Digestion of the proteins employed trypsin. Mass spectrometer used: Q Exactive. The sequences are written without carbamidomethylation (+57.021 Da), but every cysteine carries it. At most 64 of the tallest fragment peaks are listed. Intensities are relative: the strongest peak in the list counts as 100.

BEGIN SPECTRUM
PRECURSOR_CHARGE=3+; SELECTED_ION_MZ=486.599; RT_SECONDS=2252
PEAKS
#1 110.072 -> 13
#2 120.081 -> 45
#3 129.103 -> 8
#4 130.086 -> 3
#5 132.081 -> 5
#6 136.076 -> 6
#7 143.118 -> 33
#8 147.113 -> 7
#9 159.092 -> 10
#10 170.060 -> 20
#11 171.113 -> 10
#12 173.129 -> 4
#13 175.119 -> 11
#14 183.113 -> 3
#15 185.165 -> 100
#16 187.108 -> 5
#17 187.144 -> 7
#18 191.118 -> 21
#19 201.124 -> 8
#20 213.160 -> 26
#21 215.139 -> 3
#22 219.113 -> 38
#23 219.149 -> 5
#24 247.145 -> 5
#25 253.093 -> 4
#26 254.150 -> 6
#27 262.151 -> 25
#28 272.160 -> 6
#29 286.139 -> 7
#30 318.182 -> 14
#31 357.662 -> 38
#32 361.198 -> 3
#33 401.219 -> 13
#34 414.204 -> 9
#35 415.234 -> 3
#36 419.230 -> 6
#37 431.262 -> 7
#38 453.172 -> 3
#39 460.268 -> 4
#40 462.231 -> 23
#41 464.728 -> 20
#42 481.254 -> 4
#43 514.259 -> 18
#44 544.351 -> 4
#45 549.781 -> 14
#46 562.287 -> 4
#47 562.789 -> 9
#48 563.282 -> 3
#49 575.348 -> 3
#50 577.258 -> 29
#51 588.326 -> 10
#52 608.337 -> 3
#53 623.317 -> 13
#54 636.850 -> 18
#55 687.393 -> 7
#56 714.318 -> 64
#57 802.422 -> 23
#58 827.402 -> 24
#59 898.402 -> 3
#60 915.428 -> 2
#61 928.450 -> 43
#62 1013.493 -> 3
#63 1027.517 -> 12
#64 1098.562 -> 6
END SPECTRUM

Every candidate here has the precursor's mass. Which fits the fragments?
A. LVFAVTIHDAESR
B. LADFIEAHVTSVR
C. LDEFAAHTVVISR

LVFAVTIHDAESR, listed as A. Matched b and y ions per candidate: 17 for A, 1 for B and 2 for C.

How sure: 99%
Ions assigned:
m/z 185.165: a2
m/z 714.318: y6
m/z 120.081: imm. F
m/z 928.450: y8
m/z 219.113: int FA
m/z 357.662: y6++
m/z 143.118: int AV-CO
m/z 577.258: y5
m/z 213.160: b2
m/z 262.151: y2
m/z 827.402: y7
m/z 462.231: y4
m/z 191.118: int FA-CO
m/z 464.728: y8++
m/z 514.259: y9++
m/z 549.781: y10++
m/z 318.182: int VFA
m/z 110.072: imm. H
m/z 623.317: y11++
m/z 1027.517: y9
m/z 175.119: y1
m/z 171.113: int AV
m/z 414.204: y7++
m/z 201.124: int VT
m/z 187.144: int TI-CO
m/z 431.262: b4
m/z 419.230: int FAVT
m/z 1098.562: y10
m/z 272.160: int AVT
m/z 254.150: int AVT-H2O
m/z 219.149: int VF-CO
m/z 247.145: int VF
m/z 173.129: int VT-CO
m/z 253.093: int HD
m/z 453.172: int HDAE
m/z 183.113: int VT-H2O
m/z 215.139: int TI